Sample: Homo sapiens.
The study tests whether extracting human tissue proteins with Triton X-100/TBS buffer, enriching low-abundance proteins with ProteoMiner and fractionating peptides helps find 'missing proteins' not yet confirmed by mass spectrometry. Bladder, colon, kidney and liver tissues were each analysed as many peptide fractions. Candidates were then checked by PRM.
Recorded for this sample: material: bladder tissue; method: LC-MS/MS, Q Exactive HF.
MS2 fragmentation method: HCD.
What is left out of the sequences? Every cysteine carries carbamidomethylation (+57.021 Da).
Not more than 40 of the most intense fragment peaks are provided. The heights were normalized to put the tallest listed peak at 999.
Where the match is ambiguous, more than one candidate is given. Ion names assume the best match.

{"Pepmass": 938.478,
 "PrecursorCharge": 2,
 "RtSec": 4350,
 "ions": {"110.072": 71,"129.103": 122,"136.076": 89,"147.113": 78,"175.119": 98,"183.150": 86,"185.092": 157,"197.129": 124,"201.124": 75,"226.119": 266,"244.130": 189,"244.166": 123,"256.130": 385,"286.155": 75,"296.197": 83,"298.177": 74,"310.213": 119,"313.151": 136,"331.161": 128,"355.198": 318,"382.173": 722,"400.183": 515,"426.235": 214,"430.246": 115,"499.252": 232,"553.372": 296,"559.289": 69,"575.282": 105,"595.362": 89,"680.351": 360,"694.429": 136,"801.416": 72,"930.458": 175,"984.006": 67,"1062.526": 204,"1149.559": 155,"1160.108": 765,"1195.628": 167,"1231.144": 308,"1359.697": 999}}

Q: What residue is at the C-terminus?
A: Lysine, symbol K.

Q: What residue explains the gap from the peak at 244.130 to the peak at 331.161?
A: The step is 87.031; serine (S) has residue mass 87.032 and matches it.

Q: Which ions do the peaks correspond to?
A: 129.103 (y1-H2O); 136.076 (imm(Y)); 147.113 (y1); 185.092 (internal-SP); 197.129 (internal-VP); 201.124 (internal-LS); 226.119 (b2-H2O); 244.130 (b2); 298.177 (internal-PIS); 310.213 (internal-VPI); 313.151 (b3-H2O); 331.161 (b3); 400.183 (b4-H2O); 430.246 (y3); 499.252 (b5-H2O); 559.289 (y4); 575.282 (y9++); 680.351 (y11++); 1062.526 (y8); 1149.559 (y9); 1359.697 (y11)

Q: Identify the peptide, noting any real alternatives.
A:
  [+43.0058]-SLSSVPISPYKDEPWK (confidence 0.99)

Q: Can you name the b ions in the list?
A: b2 and b3.

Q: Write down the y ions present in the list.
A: y1, y3, y4, y8, y9 and y11.

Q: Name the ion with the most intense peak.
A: m/z: 1359.697 | Ion: y11 | Description: the last 11 residues (PISPYKDEPWK), charge 1+

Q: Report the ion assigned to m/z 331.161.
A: At m/z 331.161: b3, corresponding to the first 3 residues (SLS), charge 1+.